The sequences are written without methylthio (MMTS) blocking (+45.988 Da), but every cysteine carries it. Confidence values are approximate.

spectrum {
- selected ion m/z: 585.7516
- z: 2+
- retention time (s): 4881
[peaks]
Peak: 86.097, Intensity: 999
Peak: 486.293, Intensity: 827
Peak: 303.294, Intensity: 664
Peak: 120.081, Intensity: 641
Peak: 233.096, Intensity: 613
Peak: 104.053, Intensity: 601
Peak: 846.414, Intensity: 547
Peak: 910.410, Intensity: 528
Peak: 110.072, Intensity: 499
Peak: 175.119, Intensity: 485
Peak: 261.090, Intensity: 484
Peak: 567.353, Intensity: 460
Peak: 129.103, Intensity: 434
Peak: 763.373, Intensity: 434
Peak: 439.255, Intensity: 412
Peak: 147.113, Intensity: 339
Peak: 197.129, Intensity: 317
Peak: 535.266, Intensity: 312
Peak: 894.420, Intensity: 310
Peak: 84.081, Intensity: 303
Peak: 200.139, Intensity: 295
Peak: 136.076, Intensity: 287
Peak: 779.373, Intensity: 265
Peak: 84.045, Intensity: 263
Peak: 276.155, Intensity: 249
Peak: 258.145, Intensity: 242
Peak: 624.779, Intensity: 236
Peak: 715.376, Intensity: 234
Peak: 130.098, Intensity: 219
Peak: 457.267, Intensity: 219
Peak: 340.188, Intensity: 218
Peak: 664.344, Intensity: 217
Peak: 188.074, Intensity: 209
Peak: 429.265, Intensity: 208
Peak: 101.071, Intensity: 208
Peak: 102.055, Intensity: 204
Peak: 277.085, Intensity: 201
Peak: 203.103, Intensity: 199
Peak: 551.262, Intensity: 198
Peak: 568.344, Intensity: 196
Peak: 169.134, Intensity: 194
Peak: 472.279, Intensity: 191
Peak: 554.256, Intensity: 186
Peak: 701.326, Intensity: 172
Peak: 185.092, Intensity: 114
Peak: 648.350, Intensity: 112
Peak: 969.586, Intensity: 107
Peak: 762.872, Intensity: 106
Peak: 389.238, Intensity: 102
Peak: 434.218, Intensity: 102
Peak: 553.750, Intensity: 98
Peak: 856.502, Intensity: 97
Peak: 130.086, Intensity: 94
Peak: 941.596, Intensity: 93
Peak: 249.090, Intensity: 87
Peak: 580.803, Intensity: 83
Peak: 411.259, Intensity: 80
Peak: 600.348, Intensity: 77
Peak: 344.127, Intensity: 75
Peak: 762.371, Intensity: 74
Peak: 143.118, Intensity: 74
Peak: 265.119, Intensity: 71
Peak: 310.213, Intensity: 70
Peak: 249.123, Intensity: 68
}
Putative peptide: MEM[Oxidation]DLTMQR
ID confidence: likely
Other contenders: MEMDLTM[Oxidation]QR, long shot; M[Oxidation]EMDLTMQR, long shot
Source protein: E3 ubiquitin-protein ligase TRIM21 (Trim21, Q62191); Species: Mus musculus; Neutral mass: 1169.489 Da
Identified fragments (first sequence): imm. L/I = 86.097; a2 = 233.096; imm. M = 104.053; y7-CH4SO = 846.414; y7 = 910.410; y1 = 175.119; b2 = 261.090; y6 = 763.373; y4 = 535.266; imm. E-H2O = 84.045; imm. Q = 101.071; imm. E = 102.055; y5 = 648.350; y3 = 434.218; p-CH4SO(2+) = 553.750; b3-CH4SO = 344.127

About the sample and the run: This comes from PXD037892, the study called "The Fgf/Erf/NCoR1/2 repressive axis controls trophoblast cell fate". Species: Mus musculus. Sample conditions: strain: TSGFP trophoblast stem cell line; material: trophoblast stem cells; genotype: Tbl1x-3xFlag overexpression; treatment: PD0325901; dose: 3 µM; extract: anti-FLAG co-immunoprecipitation of nuclear extract, on-bead digest; method: Q Exactive HF. Digestion enzyme: trypsin. Dissociation method: HCD.